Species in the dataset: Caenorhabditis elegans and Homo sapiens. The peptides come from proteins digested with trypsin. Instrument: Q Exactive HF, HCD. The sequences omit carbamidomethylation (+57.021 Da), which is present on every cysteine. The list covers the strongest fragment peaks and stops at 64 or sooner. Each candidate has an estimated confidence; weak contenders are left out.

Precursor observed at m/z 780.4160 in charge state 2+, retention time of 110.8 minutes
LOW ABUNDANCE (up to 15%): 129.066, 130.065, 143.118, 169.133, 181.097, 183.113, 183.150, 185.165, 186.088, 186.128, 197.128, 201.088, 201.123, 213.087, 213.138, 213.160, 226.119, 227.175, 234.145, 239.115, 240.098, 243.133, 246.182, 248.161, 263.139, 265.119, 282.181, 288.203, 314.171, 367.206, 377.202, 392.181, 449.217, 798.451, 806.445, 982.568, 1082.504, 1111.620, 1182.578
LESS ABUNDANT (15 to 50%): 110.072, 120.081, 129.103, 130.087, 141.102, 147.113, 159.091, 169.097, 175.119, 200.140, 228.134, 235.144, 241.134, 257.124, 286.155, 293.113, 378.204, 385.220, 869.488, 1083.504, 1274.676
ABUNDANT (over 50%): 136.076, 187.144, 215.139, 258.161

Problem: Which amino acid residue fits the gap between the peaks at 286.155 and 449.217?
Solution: The residue matching the gap of 163.062 is tyrosine (Y), residue mass 163.063.

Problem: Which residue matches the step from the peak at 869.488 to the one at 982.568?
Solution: The residue matching the gap of 113.080 is leucine or isoleucine (L/I), residue mass 113.084.

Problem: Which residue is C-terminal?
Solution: Lysine, written K.

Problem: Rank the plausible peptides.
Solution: WVYELATQAIHTK - near certain, 99%

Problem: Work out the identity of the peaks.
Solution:
- imm. H, 110.072
- y1-H2O, 129.103
- y1-NH3, 130.087
- imm. Y, 136.076
- y1, 147.113
- imm. W, 159.091
- y2, 248.161
- a2, 258.161
- b2, 286.155
- int. ELA, 314.171
- y3-H2O, 367.206
- y3, 385.220
- int. VYE, 392.181
- b3, 449.217
- y7, 798.451
- y8, 869.488
- y9, 982.568
- y10, 1111.620
- y11, 1274.676